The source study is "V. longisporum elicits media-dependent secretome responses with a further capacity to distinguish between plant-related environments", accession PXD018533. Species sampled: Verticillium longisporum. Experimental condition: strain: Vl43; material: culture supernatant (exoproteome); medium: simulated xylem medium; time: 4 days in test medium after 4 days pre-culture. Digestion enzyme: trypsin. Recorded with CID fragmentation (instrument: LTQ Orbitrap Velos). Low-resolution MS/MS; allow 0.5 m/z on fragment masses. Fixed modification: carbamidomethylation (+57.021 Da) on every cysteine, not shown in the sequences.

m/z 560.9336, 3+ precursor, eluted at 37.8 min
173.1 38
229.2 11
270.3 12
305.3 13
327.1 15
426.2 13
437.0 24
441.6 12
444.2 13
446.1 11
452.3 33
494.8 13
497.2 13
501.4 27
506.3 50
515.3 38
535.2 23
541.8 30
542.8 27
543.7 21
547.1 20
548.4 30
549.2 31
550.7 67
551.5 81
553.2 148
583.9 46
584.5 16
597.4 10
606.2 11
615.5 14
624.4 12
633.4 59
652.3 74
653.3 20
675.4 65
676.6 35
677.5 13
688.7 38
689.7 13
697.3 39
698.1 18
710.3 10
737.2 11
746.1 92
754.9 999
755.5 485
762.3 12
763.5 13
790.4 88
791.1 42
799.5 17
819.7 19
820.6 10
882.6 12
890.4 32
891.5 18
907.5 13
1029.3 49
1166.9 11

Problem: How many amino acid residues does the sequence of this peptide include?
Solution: 15 residues in total.

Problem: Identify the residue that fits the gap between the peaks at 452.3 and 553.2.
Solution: For a gap of 100.9, the match is threonine (T), with residue mass 101.0.

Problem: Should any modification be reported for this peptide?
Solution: No, nothing to report.

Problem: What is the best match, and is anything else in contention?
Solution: TADQVHDDFVTFTGK
Reliability: 0.99
Next best: none close

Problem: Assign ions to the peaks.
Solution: 452.3: y4 | 553.2: y5 | 583.9: y10^2+ | 633.4: y11^2+ | 697.3: y12^2+ | 754.9: y13^2+ | 790.4: y14^2+ | 173.1: b2 | 535.2: y5-H2O | 746.1: y13-H2O^2+

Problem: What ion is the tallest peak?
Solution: The peak at m/z 754.9 is the ion y13^2+, which here means the last 13 residues (DQVHDDFVTFTGK), charge 2+.